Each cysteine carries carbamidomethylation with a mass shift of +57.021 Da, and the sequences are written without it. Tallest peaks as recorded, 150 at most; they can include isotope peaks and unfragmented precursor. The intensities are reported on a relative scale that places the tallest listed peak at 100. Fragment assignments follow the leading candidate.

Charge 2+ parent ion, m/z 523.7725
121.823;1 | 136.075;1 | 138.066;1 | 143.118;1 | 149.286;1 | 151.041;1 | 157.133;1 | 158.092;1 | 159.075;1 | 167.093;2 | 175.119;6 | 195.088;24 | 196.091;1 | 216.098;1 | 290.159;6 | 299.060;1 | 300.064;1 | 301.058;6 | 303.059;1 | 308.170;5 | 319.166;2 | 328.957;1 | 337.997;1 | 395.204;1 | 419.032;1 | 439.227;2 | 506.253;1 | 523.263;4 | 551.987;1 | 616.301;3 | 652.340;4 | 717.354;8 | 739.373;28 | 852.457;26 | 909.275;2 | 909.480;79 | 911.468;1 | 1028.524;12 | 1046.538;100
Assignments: 175.119 y1 +R, 439.227 y3 +TY, 652.340 y5 +NV, 739.373 y6 +S, 852.457 y7 +I, 909.480 y8 +G, 195.088 b2 +HG, 308.170 b3 +I, 395.204 b4 +S, 158.092 y1-NH3, 290.159 b3-H2O, 167.093 a2, 1046.538 precursor, 136.075 imm(Y), 196.091 b2 iso1
Suggested sequence: HGISNVTYR (confidence 99%)
Mods: none; Theoretical neutral mass: 1045.5305 Da; Cleavages seen: 6 of 8; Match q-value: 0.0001; Observed mass: 1045.530 Da

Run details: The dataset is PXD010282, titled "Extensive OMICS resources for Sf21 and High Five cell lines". Organisms in this study: Spodoptera frugiperda and Trichoplusia ni. The protein sample was treated with trypsin for digestion. Multiply charged fragments may be listed at their singly charged m/z, since the data were charge-deconvoluted.